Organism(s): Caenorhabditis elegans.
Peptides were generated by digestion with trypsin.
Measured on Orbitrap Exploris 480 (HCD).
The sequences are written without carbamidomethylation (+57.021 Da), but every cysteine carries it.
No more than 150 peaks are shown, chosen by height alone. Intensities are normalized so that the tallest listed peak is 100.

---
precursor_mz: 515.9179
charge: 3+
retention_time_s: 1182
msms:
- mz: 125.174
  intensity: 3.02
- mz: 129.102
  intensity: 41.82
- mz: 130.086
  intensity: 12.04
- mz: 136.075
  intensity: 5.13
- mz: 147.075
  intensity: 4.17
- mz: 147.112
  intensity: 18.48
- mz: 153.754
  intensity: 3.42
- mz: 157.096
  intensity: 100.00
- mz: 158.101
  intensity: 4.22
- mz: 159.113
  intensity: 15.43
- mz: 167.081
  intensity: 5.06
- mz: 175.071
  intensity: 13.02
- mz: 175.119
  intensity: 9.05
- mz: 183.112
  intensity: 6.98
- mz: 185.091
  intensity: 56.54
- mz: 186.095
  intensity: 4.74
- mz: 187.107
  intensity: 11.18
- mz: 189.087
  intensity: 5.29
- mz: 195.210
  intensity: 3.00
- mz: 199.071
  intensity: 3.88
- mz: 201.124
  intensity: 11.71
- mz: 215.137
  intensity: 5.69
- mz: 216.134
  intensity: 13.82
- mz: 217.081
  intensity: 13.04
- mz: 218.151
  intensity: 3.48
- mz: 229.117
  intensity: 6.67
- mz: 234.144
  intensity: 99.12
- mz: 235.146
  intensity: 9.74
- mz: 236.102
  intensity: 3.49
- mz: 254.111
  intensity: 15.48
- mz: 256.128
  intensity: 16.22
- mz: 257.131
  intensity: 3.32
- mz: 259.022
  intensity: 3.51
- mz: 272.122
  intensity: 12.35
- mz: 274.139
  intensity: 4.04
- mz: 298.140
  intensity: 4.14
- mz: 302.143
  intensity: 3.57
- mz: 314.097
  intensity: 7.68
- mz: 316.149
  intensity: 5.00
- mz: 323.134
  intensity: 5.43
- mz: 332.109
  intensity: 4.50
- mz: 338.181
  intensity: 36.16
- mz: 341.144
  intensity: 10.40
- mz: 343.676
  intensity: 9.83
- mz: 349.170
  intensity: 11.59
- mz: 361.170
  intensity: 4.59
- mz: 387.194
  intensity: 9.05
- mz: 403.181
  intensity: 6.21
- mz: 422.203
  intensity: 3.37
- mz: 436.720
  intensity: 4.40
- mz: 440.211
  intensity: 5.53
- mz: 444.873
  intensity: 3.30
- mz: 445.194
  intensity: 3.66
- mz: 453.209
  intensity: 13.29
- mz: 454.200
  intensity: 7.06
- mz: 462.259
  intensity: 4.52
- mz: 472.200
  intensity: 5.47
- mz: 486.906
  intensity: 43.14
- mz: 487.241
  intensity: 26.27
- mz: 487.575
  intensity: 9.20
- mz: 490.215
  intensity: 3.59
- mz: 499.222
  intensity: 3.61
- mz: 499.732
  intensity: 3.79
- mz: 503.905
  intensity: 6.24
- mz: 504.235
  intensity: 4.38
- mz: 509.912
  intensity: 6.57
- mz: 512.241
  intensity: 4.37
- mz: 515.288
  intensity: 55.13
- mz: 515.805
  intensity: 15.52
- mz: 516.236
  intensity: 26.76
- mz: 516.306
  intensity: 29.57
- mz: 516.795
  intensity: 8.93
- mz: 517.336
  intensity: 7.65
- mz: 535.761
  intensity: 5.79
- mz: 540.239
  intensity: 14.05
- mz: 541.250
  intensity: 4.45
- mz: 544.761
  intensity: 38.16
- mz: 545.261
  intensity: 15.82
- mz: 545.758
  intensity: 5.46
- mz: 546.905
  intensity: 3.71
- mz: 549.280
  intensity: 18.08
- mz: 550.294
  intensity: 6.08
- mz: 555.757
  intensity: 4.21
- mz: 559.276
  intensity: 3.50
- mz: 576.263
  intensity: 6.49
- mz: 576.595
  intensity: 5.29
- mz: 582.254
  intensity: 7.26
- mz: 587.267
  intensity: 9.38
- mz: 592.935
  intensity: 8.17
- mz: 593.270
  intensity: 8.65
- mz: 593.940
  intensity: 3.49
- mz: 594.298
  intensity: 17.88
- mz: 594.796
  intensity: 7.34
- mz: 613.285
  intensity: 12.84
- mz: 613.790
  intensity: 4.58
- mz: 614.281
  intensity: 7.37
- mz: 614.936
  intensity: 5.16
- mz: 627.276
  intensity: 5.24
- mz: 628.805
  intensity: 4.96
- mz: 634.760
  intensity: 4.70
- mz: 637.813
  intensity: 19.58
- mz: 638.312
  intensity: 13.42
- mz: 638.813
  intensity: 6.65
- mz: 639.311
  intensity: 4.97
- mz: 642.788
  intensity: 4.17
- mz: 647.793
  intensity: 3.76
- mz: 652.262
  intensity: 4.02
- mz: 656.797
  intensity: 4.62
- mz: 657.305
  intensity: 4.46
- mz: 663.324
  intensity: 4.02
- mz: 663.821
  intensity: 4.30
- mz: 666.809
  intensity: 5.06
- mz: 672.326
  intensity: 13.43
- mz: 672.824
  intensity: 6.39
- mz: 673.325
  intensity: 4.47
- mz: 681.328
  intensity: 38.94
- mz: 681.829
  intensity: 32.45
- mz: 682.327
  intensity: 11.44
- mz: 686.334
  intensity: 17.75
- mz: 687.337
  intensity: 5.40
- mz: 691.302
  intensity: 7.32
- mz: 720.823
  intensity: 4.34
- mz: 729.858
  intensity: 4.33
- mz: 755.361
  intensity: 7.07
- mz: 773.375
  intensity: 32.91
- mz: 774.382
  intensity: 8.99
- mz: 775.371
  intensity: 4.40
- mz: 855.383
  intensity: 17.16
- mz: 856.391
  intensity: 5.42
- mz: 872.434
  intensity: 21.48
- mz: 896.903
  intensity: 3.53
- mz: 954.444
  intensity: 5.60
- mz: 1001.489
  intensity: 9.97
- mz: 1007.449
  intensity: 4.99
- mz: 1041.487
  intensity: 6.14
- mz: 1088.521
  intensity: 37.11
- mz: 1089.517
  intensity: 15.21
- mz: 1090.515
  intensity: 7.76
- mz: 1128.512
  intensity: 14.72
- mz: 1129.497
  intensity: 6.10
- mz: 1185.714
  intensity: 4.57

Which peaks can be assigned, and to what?
y1 (147.112), y2 (234.144), y3 (349.170), y4 (462.259), y5 (549.280), y6 (686.334), y6²⁺ (343.676), y7²⁺ (387.194), y8 (872.434), y8²⁺ (436.720), y9 (1001.489), y10 (1088.521), y10²⁺ (544.761), y11²⁺ (594.298), y12²⁺ (637.813), y13²⁺ (681.328), y14²⁺ (729.858), y14³⁺ (486.906), b2 (185.091), b3 (272.122), b8 (773.375), b10²⁺ (499.222), b13²⁺ (656.797), y1-H2O (129.102), y1-NH3 (130.086), y2-H2O (216.134), y10-H2O²⁺ (535.761), y12-H2O²⁺ (628.805), y13-H2O²⁺ (672.326), b2-H2O (167.081), b3-H2O (254.111), b4-H2O (341.144), b5-H2O (440.211), b8-H2O (755.361), b13-H2O²⁺ (647.793), b14-H2O²⁺ (691.302), a2 (157.096), precursor-H2O³⁺ (509.912), int. SS-CO (147.075), int. SV-CO (159.113), int. SS (175.071), int. SI-H2O (183.112), int. SV (187.107), int. SE-CO (189.087), int. SE-H2O (199.071), int. SI (201.124), int. SE (217.081), int. EV (229.117), int. SSV-H2O (256.128), int. SSV (274.139), int. VSE-H2O (298.140), int. VSE (316.149), int. HSI (338.181), int. SSVS (361.170), int. SVSE (403.181), int. EVSH (453.209), int. PSSVSE (587.267), a2 M+1 (158.101), b2 M+1 (186.095), y2 M+1 (235.146), int. SSV-H2O M+1 (257.131), y14³⁺ M+1 (487.241), y14³⁺ M+2 (487.575), y10²⁺ M+1 (545.261), y10²⁺ M+2 (545.758), y11²⁺ M+1 (594.796), y12²⁺ M+1 (638.312), y12²⁺ M+2 (638.813), y12²⁺ M+3 (639.311), y13-H2O²⁺ M+1 (672.824), y13-H2O²⁺ M+2 (673.325), y13²⁺ M+1 (681.829), y13²⁺ M+2 (682.327), y6 M+1 (687.337), b8 M+1 (774.382), y10 M+1 (1089.517), y10 M+2 (1090.515)

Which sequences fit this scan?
{"SPSSVSEVSHSIDSK": "99%"}